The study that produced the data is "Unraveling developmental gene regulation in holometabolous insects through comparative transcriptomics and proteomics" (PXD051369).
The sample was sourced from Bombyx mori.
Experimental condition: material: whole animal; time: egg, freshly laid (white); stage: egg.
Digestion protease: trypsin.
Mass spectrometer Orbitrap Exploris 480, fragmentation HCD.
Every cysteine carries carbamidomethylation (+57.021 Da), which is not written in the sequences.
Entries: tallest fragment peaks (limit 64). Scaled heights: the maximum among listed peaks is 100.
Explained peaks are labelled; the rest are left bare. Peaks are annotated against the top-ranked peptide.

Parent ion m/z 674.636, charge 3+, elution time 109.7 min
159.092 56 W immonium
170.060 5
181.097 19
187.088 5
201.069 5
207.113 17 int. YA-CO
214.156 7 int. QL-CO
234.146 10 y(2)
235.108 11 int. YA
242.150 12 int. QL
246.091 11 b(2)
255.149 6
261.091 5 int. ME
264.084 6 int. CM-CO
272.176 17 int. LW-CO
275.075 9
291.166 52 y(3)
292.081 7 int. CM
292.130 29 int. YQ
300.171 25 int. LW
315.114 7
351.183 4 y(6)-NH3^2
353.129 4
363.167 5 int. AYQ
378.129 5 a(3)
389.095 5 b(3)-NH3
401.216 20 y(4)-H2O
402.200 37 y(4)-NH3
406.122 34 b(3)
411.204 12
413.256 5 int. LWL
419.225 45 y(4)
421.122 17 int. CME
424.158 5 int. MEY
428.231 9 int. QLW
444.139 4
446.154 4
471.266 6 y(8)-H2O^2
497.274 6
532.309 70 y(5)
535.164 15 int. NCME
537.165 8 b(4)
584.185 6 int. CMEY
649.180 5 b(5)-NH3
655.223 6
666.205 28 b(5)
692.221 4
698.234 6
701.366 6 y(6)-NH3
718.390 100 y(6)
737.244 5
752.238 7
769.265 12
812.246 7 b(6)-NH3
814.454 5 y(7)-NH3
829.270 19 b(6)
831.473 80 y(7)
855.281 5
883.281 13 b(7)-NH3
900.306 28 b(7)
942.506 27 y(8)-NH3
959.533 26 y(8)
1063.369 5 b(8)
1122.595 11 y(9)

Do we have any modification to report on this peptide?
No modification to report.

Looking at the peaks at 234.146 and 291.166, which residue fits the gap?
Measured gap 57.020 versus residue mass 57.021: a match to glycine (G).

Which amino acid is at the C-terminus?
The residue is lysine (K).

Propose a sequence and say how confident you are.
MNCMEYAYQLWLQGSK (0.99)

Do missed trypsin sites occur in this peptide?
No missed cleavages.

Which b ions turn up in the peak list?
b2, b3, b4, b5, b6, b7 and b8.

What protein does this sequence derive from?
Low molecular mass lipoprotein 3 (LP3, Q00802), residues 72 to 87; number of other genes with the same peptide: 8.

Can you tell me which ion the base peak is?
Ion: y(6). m/z: 718.390. Corresponds to the last 6 residues (WLQGSK), charge 1+.